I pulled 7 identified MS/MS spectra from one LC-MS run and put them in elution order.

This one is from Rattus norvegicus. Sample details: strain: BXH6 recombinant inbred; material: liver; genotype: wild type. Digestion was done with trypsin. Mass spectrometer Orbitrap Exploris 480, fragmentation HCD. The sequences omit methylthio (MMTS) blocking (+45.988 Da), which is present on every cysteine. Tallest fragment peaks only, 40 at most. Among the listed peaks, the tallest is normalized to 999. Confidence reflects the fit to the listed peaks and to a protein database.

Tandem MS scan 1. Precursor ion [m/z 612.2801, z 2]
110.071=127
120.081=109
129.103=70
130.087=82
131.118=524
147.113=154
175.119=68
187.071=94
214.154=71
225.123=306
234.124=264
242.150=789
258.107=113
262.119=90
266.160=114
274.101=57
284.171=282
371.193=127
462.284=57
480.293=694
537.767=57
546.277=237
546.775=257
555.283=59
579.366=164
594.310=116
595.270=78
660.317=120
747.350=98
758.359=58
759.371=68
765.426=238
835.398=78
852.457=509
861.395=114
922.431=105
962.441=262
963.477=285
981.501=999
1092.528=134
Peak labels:
- y(1)+, 147.113
- y(6)+, 660.317
- y(7)+, 747.350
- y(8)+, 861.395
- y(9)+, 962.441
- b(2)+, 262.119
- y(1)-H2O+, 129.103
- y(1)-NH3+, 130.087
- a(2)+, 234.124
- imm(F), 120.081
Matches:
- NFTNSPEESAK: 0.99
Protein match: Protein IMPACT (Impact, Q5GFD9)
Further peaks fit a co-eluting peptide: LQESGEVPVHK (2+), giving b(2)+ 242.150, y(2)+ 284.171, b(3)+ 371.193, y(4)+ 480.293, y(7)+ 765.426, y(8)+ 852.457, y(9)+ 981.501

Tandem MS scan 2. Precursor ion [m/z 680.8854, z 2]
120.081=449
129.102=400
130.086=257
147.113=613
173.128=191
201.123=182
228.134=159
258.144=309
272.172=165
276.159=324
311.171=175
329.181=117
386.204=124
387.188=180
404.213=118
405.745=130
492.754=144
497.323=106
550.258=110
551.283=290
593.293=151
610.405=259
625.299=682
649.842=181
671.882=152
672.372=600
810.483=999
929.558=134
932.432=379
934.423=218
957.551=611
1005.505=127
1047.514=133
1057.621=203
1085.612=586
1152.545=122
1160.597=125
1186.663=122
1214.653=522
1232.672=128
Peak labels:
- y(1)+, 147.113
- y(3)+, 404.213
- y(4)+, 551.283
- b(4)+, 497.323
- b(5)+, 610.405
- b(7)+, 810.483
- b(7)++, 405.745
- b(8)+, 957.551
- b(9)+, 1085.612
- b(10)+, 1214.653
- y(1)-H2O+, 129.102
- y(1)-NH3+, 130.086
- y(2)-H2O+, 258.144
- y(3)-H2O+, 386.204
- y(3)-NH3+, 387.188
- a(8)+, 929.558
- a(9)+, 1057.621
- a(10)+, 1186.663
- prec-H2O++, 671.882
- prec-NH3++, 672.372
- internal-QV, 228.134
- imm(F), 120.081
Matches:
- RLQVLAEFQEK: 0.99

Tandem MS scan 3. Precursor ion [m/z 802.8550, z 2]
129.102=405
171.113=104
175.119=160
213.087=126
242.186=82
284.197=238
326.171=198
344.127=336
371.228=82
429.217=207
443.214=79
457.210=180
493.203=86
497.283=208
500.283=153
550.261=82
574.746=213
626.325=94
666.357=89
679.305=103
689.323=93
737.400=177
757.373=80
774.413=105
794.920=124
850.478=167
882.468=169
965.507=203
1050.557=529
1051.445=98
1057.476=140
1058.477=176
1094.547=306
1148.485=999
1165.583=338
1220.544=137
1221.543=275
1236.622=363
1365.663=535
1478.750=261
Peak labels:
- y(1)+, 175.119
- y(4)+, 550.261
- y(5)+, 679.305
- y(10)+, 1148.485
- y(10)++, 574.746
- b(3)+, 344.127
- b(4)+, 457.210
- a(4)+, 429.217
- internal-PDL, 326.171
Matches:
- MPDLPGAEDEPYDR: 0.90
Protein match: Kynurenine--oxoglutarate transaminase 1 (Kyat1, Q08415)

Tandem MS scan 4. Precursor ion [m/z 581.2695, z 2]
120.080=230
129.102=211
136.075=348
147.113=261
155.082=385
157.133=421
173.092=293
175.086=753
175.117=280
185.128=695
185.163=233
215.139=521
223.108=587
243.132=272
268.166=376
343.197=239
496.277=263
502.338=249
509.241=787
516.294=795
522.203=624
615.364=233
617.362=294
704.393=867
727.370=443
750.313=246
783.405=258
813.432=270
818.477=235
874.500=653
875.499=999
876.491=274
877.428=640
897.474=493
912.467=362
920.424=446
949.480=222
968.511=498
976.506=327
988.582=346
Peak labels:
- y(1)+, 147.113
- y(4)+, 522.203
- y(6)+, 750.313
- y(8)+, 920.424
- y(9)++, 509.241
- y(1)-H2O+, 129.102
Matches:
- GSPGLLDPCEK: 0.90
Protein match: Zinc finger RNA-binding protein (Zfr, A0A8L2RAI7)
Further peaks fit a co-eluting peptide: ATLGISDTLIR (2+), giving b(2)+ 173.092, y(1)+ 175.117, b(4)+ 343.197, y(4)+ 502.338, y(5)+ 617.362, y(6)+ 704.393, y(8)+ 874.500

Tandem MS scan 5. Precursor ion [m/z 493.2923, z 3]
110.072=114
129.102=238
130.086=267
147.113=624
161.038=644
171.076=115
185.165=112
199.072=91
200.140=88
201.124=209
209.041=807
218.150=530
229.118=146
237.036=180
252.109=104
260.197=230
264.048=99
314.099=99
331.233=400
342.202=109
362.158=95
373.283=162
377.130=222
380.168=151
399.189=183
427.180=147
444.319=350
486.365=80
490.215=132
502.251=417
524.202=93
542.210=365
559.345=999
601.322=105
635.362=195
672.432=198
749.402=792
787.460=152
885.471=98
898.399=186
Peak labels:
- y(1)+, 147.113
- y(4)+, 502.251
- y(5)+, 601.322
- y(8)+, 885.471
- y(1)-H2O+, 129.102
- y(1)-NH3+, 130.086
- a(2)+, 185.165
Matches:
- VLGPLIGVQVPEEK: 0.90
Protein match: Glutathione S-transferase theta-2 (Gstt2, P30713)
Further peaks fit a co-eluting peptide: SCNCLLLK (2+), giving b(2)+ 237.036, y(2)+ 260.197, y(3)+ 373.283, y(4)+ 486.365, y(5)+ 635.362, y(6)+ 749.402, y(7)+ 898.399

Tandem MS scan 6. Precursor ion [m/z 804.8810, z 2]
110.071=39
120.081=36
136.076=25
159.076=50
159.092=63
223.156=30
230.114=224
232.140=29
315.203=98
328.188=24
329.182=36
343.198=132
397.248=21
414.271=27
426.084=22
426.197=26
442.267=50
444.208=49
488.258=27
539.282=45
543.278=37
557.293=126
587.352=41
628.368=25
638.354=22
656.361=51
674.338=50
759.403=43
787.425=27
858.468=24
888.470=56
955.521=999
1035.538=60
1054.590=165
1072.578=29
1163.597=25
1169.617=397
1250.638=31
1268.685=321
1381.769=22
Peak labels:
- y(2)+, 232.140
- y(4)+, 488.258
- y(5)+, 674.338
- y(6)+, 787.425
- y(7)+, 888.470
- y(8)+, 1035.538
- y(9)+, 1163.597
- y(10)+, 1250.638
- imm(F), 120.081
- imm(W), 159.092
Matches:
- GDWSQFTLWQQGR: 0.90

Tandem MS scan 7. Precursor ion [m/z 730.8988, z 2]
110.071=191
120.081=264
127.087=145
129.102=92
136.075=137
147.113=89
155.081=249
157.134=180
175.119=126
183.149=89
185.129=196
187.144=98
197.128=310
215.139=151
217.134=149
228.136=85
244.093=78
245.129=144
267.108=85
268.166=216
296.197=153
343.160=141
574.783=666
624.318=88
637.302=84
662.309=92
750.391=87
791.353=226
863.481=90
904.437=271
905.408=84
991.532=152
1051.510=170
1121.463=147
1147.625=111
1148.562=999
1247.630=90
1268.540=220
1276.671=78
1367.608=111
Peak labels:
- y(1)+, 147.113
- y(5)+, 637.302
- y(6)+, 750.391
- y(7)+, 863.481
- y(8)+, 991.532
- y(10)+, 1147.625
- y(11)+, 1276.671
- b(2)+, 185.129
- y(1)-H2O+, 129.102
- a(2)+, 157.134
Matches:
- LAEGVQLLCLIDK: 0.90
Further peaks fit a co-eluting peptide: ITVPFLEQCPIR (2+), giving y(1)+ 175.119, b(2)+ 215.139, y(5)+ 662.309, y(6)+ 791.353, y(7)+ 904.437, y(8)+ 1051.510, y(9)+ 1148.562, y(10)+ 1247.630